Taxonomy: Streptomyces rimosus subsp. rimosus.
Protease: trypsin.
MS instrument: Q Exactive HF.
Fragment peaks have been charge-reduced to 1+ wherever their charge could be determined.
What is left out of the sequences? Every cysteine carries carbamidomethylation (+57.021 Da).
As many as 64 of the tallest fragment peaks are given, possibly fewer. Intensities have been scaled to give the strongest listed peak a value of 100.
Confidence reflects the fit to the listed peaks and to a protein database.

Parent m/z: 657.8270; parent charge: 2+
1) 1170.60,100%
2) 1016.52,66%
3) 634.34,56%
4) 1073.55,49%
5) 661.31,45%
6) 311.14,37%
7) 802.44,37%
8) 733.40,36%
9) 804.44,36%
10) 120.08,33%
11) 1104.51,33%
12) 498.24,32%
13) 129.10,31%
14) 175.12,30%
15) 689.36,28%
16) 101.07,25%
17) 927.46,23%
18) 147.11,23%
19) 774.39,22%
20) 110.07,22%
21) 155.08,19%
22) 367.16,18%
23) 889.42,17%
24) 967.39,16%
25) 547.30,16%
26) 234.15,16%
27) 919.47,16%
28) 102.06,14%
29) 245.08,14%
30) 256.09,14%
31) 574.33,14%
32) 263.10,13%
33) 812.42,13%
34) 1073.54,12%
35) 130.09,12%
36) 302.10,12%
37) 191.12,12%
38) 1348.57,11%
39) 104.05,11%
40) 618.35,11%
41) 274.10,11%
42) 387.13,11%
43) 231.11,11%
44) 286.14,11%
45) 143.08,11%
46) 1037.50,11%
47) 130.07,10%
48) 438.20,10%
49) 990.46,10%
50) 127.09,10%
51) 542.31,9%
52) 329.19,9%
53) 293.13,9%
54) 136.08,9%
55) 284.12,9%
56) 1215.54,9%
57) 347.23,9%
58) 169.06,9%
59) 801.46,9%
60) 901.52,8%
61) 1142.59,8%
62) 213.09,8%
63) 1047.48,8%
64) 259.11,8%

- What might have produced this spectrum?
  GSPGPDAVSGMIAR (0.99)

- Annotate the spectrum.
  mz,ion
175.12,y1
547.30,y5
634.34,y6
733.40,y7
804.44,y8
919.47,y9
1016.52,y10
1073.54,y11
1170.60,y12
284.12,PDA internal
286.14,DAV internal
367.16,PGPD internal
438.20,PGPDA internal
104.05,M immonium

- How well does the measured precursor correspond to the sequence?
  Compared with the calculated m/z (657.8272), the error amounts to -0.3 ppm.

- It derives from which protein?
  Cytochrome P450 107B1 (SRIMR7_04880, A0ABY3YU48), residues 211 to 224.

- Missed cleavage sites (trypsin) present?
  No missed cleavages.